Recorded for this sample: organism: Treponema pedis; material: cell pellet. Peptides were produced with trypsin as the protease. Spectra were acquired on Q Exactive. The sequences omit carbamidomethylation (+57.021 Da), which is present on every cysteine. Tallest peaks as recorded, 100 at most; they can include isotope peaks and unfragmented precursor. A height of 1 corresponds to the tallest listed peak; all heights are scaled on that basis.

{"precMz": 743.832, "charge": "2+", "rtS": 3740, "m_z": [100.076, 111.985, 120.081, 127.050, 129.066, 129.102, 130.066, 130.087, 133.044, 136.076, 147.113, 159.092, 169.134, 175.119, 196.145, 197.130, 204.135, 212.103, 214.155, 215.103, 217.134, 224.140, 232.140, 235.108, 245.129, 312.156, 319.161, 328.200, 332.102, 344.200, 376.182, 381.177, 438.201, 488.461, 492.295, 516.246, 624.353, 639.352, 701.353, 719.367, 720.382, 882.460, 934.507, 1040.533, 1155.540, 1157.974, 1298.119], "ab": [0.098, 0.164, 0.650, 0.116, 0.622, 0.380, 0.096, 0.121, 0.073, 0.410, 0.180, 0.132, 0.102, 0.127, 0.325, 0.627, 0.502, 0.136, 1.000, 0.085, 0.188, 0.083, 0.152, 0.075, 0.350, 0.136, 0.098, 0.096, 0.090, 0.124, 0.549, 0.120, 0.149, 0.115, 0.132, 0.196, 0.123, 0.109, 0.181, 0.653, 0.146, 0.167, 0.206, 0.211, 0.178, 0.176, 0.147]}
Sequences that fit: {"CGNDGTGWFFLGR": "99%"}
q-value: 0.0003
Protein: TPR protein (TPE_1071, S5ZLX7)
Observed mass: 1485.649 Da
Peak identities:
immonium F	120.081
a1	133.044
immonium W	159.092
y1	175.119
y2	232.140
y3-17	328.200
b3	332.102
y4	492.295
y5	639.352
y7	882.460
y9	1040.533
y10	1155.540